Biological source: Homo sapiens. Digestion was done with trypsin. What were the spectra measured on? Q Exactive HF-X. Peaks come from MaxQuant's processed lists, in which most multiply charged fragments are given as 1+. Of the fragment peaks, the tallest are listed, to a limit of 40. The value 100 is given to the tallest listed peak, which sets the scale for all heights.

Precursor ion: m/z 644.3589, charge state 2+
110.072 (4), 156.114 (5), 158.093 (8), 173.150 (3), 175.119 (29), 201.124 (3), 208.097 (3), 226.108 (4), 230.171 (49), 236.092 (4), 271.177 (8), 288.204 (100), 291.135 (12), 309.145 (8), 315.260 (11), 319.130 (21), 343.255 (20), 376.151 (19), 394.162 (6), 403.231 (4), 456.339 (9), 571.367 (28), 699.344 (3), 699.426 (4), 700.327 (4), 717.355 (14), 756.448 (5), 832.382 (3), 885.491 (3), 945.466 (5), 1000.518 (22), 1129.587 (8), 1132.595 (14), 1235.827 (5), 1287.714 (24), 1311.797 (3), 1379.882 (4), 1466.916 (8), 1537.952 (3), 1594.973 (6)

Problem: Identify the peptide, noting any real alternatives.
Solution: (+229.16)-LLDQGEDLR
Certainty: high

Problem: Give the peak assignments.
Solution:
m/z 288.20: y2
m/z 230.17: intact tag
m/z 175.12: y1
m/z 571.37: b3
m/z 1287.71: precursor
m/z 1000.52: b7
m/z 343.26: b1
m/z 717.36: y6
m/z 315.26: a1
m/z 456.34: b2
m/z 271.18: y2-NH3
m/z 158.09: y1-NH3
m/z 945.47: y8
m/z 756.45: b5
m/z 700.33: y6-NH3
m/z 699.43: b4
m/z 403.23: y3
m/z 885.49: b6
m/z 699.34: y6-H2O
m/z 832.38: y7

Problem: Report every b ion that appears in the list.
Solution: b1, b2, b3, b4, b5, b6 and b7.